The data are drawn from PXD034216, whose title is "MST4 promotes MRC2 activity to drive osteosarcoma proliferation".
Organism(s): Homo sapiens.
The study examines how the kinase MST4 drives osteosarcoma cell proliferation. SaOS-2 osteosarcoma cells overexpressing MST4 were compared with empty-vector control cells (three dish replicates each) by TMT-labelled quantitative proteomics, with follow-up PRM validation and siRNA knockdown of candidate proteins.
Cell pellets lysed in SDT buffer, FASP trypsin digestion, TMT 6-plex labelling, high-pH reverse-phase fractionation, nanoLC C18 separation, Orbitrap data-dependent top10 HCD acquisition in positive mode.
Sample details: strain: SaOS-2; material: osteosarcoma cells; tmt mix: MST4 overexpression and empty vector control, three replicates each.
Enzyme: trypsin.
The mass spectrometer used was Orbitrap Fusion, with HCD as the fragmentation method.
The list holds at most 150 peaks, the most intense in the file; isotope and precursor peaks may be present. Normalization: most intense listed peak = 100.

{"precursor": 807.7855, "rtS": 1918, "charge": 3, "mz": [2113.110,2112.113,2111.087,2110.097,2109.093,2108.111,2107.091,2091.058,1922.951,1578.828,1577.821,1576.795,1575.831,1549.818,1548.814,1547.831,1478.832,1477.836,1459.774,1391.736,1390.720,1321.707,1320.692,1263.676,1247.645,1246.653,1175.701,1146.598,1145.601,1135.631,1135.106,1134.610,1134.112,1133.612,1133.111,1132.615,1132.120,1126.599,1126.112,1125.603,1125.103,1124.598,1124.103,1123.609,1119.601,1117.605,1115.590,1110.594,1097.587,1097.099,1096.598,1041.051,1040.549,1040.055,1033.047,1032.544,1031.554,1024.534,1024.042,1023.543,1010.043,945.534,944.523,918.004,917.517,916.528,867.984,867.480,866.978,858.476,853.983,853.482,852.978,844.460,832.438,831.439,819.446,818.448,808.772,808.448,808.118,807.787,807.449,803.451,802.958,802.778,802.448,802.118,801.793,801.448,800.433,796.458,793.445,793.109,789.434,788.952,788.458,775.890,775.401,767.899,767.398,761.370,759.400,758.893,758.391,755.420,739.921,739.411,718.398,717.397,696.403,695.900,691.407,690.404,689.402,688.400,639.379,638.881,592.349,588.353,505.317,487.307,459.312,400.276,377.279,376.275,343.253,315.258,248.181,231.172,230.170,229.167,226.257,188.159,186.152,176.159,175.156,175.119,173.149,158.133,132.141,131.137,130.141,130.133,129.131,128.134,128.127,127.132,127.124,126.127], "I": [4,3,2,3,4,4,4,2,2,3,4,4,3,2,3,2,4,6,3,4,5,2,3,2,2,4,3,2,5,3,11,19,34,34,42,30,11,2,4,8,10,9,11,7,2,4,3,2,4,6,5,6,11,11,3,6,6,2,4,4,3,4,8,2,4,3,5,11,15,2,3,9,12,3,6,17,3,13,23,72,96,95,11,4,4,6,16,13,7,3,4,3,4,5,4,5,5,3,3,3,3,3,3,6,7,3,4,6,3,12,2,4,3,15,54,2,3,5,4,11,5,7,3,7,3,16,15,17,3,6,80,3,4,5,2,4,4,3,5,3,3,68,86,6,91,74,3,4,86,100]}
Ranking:
#1 (tmt)-IGSTENISNTK(tmt)EPSEK(tmt) (0.99)
Formula: C95[13C]12H180N23[15N]3O36
Error: -0.8 ppm
Share of listed intensity explained: 72%
Backbone bonds with an ion: 15 of 15
From protein: E3 ubiquitin-protein ligase RBBP6 (RBBP6, Q7Z6E9)
Neutral mass: 2420.335 Da
Peak labels:
126.127	reporter
808.118	precursor+++ isotope
807.787	precursor+++
129.131	reporter
127.124	reporter
130.141	reporter
230.170	tag ion
128.134	reporter
808.448	precursor+++ 2nd isotope
131.137	reporter
689.402	y4+
831.439	b6+
315.258	a1+
802.448	precursor-NH3+++ isotope
376.275	y1+
343.253	b1+
866.978	b12++
690.404	y4+ isotope
802.118	precursor-NH3+++
818.448	y5+
852.978	y11++
717.397	b5+
1040.549	y15++ isotope
1040.055	y15++
588.353	b4+
867.480	b12++ isotope
853.482	y11++ isotope
944.523	b7+
487.307	b3+
400.276	b2+
130.133	reporter
231.172	tag ion isotope
832.438	b6+ isotope
802.778	precursor-NH3+++ 2nd isotope
1031.554	b8+
1477.836	y9+
739.411	y9++
1041.051	y15++ 2nd isotope
638.881	y7++
1145.601	b9+
505.317	y2+
867.984	b12++ 2nd isotope
592.349	y3+
800.433	y5-H2O+
1478.832	y9+ isotope
1117.605	a9+
127.132	reporter
1246.653	b10+
1023.543	b15++
945.534	b7+ isotope
1024.042	b15++ isotope
695.900	y8++
377.279	y1+ isotope
128.127	reporter
132.141	reporter isotope
819.446	y5+ isotope
459.312	a3+
718.398	b5+ isotope
916.528	a7+
1175.701	y6+
853.983	y11++ 2nd isotope
844.460	y11-NH3++
691.407	y4+ 2nd isotope
639.379	y7++ isotope
1146.598	b9+ isotope
696.403	y8++ isotope